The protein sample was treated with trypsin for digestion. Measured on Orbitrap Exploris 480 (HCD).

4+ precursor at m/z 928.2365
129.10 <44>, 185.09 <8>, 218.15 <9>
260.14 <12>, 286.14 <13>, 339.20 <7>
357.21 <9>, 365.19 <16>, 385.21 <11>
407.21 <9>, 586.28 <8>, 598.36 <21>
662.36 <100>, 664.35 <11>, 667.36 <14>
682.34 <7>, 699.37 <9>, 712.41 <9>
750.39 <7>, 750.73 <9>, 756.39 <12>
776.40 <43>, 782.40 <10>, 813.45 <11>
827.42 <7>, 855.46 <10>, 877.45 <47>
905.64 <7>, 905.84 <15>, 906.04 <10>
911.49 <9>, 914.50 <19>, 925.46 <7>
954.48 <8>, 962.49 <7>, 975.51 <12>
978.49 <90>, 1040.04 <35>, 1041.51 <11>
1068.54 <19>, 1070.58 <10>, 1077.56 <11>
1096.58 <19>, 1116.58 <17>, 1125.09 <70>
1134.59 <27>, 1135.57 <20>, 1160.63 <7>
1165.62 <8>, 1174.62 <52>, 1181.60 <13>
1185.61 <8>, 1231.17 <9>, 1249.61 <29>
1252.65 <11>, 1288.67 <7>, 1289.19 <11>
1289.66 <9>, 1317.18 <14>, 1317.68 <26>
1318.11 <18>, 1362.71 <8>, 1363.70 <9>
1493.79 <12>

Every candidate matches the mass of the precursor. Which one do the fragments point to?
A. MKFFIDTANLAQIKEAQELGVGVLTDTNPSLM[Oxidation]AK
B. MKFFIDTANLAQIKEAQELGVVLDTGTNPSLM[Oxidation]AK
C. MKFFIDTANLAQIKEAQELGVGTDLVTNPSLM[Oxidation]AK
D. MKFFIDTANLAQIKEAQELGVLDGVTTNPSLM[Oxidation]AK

D, which is MKFFIDTANLAQIKEAQELGVLDGVTTNPSLM[Oxidation]AK. Matched b and y fragment ions: 23 for A, 23 for B, 23 for C and 30 for D.

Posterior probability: 99%
Peak labels: y2 at 218.15, y3 at 365.19, y6 at 662.36, y7 at 776.40, y8 at 877.45, y9 at 978.49, y10 at 1077.56, y11 at 1134.59, y12 at 1249.61, y13 at 1362.71, y22^2 at 1165.62, b2 at 260.14, b3 at 407.21, b5 at 667.36, b6 at 782.40, b8 at 954.48, b9 at 1068.54, b10 at 1181.60, b11 at 1252.65, b13 at 1493.79, b16^2 at 911.49, b17^2 at 975.51, b18^2 at 1040.04, b19^2 at 1096.58, b20^2 at 1125.09, b20^3 at 750.39, b21^2 at 1174.62, b22^2 at 1231.17, b23^2 at 1288.67, b24^2 at 1317.18, y1-18 at 129.10, y6-64 at 598.36, y8-64 at 813.45, y9-64 at 914.50, y11-64 at 1070.58, y11-18 at 1116.58, y12-64 at 1185.61, b12-17^2 at 682.34, internal-PS at 185.09, internal-LDG at 286.14, internal-GVLD at 385.21, b24^2 iso1 at 1317.68, y13 iso1 at 1363.70